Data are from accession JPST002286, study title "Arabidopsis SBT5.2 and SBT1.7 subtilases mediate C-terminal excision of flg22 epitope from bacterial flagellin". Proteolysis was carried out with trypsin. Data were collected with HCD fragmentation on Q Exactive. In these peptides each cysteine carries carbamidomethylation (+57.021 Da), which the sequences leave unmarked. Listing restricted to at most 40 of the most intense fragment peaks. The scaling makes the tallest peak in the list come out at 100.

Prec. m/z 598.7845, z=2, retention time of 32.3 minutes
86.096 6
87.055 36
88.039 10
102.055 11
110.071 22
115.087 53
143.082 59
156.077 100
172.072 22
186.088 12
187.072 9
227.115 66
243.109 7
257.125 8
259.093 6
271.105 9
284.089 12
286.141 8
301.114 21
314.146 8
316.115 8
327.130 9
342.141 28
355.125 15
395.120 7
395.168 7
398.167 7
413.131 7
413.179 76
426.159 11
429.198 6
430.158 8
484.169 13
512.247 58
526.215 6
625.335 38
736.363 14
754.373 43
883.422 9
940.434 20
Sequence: no peptide assigned
Observed mass: 1195.554 Da